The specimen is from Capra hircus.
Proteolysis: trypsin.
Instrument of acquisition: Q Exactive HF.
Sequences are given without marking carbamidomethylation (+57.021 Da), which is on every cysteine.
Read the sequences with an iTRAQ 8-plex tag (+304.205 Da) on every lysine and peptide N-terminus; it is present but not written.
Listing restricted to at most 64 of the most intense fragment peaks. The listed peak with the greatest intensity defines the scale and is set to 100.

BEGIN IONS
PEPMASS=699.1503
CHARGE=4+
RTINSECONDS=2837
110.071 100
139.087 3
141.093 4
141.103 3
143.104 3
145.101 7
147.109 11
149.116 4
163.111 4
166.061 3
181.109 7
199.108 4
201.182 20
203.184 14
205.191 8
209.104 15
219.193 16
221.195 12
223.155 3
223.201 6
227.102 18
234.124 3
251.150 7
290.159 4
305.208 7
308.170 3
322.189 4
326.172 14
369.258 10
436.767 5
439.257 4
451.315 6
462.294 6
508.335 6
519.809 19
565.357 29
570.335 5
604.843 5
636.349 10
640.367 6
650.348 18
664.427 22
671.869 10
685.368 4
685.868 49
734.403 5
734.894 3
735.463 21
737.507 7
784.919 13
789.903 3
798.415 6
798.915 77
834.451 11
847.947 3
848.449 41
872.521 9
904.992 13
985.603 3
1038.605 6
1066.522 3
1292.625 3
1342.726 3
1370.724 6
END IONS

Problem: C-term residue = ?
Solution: The residue is lysine (K).

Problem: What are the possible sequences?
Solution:
  KWDTCAPEVILHAVGGK [secure]

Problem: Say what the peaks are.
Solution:
110.07  imm(H)
181.11  HA-CO internal
199.11  PE-CO internal
209.10  HA internal
223.16  LH-CO internal
227.10  PE internal
251.15  LH internal
308.17  HAV internal
326.17  PEV internal
369.26  b1 2+
436.77  y6 2+
451.32  y1
462.29  b2 2+
508.34  y2
519.81  b3 2+
565.36  y3
570.34  b4 2+
650.35  b5 2+
664.43  y4
685.87  b6 2+
735.46  y5
737.51  b1
789.90  b8-H2O 2+
798.92  b8 2+
848.45  b9 2+
872.52  y6
904.99  b10 2+
985.60  y7
1038.61  b3
1342.73  a6
1370.72  b6

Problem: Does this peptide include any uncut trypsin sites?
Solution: Yes: after K1 (1 in all).

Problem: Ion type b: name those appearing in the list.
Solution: b1, b2, b3, b4, b5, b6, b8, b9 and b10.

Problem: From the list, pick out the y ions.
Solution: y1, y2, y3, y4, y5, y6 and y7.